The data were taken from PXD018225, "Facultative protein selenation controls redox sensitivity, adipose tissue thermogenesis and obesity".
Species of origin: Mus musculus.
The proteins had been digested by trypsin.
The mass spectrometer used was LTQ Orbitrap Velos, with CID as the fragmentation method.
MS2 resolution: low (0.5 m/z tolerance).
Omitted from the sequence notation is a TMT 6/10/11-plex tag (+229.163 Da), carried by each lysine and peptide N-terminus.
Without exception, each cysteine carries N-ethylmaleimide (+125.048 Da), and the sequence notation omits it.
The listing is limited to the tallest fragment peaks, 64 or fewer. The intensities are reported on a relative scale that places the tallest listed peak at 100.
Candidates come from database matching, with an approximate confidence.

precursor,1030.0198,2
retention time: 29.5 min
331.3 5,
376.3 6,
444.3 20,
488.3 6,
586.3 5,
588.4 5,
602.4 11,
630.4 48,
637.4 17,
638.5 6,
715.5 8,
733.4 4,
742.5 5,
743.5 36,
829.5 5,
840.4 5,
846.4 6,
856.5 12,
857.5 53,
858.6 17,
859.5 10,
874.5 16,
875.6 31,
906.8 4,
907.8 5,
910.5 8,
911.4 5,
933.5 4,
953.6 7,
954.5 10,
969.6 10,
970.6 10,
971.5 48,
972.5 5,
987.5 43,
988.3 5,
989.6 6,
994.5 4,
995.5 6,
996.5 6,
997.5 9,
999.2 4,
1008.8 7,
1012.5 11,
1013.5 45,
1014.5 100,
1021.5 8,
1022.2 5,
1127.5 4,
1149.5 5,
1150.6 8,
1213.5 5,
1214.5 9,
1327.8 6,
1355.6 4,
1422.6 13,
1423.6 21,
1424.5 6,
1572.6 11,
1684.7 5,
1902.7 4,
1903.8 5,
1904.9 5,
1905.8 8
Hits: {"EESGTLSSEASDFNK": "90%"}
Molecular formula: C81[13C]8H141N19[15N]2O34
Calculated monoisotopic mass: 2058.0159 Da
Explained intensity: 12%
Protein: Coiled-coil domain-containing protein 186 (Ccdc186, Q8C9S4)
Organism: Mus musculus
Neutral mass: 2058.025 Da
Peak assignments: y(1) = 376.3, y(3) = 637.4, y(6) = 910.5, y(9) = 1213.5, b(2) = 488.3, b(5) = 733.4, b(6) = 846.4, b(7) = 933.5, b(9) = 1149.5, b(12) = 1422.6, b(5)-18 = 715.5, a(1) = 331.3, y(3) isotope = 638.5, y(6) isotope = 911.4